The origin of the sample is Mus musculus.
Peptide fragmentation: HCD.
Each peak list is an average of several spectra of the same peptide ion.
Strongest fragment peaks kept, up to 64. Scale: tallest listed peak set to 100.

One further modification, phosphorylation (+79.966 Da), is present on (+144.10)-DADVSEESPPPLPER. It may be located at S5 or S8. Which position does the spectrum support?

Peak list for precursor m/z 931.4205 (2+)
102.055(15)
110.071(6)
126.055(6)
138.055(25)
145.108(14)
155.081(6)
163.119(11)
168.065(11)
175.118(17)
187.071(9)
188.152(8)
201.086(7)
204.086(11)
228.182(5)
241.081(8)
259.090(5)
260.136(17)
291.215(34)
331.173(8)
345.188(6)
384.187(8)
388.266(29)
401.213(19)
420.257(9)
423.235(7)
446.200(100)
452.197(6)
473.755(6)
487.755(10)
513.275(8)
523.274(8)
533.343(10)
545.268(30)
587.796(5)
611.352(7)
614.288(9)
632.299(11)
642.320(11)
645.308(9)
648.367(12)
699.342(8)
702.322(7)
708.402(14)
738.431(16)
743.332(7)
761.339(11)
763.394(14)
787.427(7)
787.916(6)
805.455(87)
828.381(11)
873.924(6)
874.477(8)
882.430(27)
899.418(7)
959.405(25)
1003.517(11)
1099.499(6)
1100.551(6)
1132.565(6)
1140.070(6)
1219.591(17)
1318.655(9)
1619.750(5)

The location is S8: (+144.10)-DADVSEES(+79.97)PPPLPER. With the modification on S8 there is a fit to b5+ at 632.299 and b6+ at 761.339; with it on S5 there is not.

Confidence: very strong
What each peak is:
* 175.118 = y1+
* 401.213 = y3+
* 611.352 = y5+
* 708.402 = y6+
* 805.455 = y7+
* 260.136 = b1+
* 331.173 = b2+
* 446.200 = b3+
* 545.268 = b4+
* 632.299 = b5+
* 761.339 = b6+
* 384.187 = y3-NH3+
* 874.477 = y8-H3PO4+
* 1003.517 = y9-H3PO4+
* 1132.565 = y10-H3PO4+
* 1219.591 = y11-H3PO4+
* 1318.655 = y12-H3PO4+
* 614.288 = b5-H2O+
* 743.332 = b6-H2O+
* 959.405 = b8-H3PO4+
* 882.430 = p-H3PO4++
* 187.071 = internal AD
* 241.081 = internal EE-H2O
* 259.090 = internal EE
* 102.055 = immonium E
* 145.108 = intact tag